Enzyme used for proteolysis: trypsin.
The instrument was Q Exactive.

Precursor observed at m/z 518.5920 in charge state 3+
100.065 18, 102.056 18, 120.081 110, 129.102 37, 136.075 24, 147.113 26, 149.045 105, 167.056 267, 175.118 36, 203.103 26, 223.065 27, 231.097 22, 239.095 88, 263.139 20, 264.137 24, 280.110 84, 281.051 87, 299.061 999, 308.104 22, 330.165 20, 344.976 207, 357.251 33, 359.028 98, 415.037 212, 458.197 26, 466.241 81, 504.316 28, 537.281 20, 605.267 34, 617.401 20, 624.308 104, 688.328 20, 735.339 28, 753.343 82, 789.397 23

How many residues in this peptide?
Residue count: 14.

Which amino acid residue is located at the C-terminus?
Arginine, written R.

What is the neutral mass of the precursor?
It is 1552.754 Da, since (m/z − 1.00728) × 3 gives that value.

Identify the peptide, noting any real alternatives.
1. TEVMNLLESAGFSR [99%]

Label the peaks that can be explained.
mz,ion
175.118,y1
466.241,y4
537.281,y5
624.308,y6
753.343,y7
231.097,b2
330.165,b3
688.328,b6
735.339,y7-H2O
203.103,a2
102.056,E immonium
120.081,F immonium